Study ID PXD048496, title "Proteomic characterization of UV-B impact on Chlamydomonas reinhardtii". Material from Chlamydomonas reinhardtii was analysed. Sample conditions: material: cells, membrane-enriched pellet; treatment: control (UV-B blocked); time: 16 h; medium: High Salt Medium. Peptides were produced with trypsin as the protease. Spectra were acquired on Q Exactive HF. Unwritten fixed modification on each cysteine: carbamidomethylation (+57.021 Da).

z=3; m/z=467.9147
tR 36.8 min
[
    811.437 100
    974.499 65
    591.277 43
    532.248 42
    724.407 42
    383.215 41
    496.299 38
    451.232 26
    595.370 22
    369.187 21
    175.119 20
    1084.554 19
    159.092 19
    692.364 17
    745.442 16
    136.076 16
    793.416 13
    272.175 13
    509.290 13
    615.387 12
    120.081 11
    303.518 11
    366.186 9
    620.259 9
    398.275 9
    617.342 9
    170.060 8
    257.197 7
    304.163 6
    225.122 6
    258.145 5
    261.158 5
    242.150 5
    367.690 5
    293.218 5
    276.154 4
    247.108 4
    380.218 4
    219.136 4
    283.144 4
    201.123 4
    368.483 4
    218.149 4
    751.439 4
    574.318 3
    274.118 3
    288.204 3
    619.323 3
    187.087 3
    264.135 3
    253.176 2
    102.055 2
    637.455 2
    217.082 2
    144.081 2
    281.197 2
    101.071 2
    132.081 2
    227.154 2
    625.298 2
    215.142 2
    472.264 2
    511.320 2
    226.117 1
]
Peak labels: 175.12 -> y1 | 383.22 -> y3 | 496.30 -> y4 | 595.37 -> y5 | 724.41 -> y6 | 811.44 -> y7 | 974.50 -> y8 | 366.19 -> y3-NH3 | 793.42 -> y7-H2O | 1084.55 -> y9-H2O | 272.18 -> a2 | 217.08 -> internal SE | 242.15 -> internal LQ | 101.07 -> Q immonium | 102.06 -> E immonium | 136.08 -> Y immonium | 159.09 -> W immonium
Proposed sequence: WLQYSEVIHAR (0.99)
Precursor error: +1.6 ppm; Intensity explained: 54%; Backbone bonds with an ion: 7 of 10; Order taken from the database: W1-Q3, H9-A10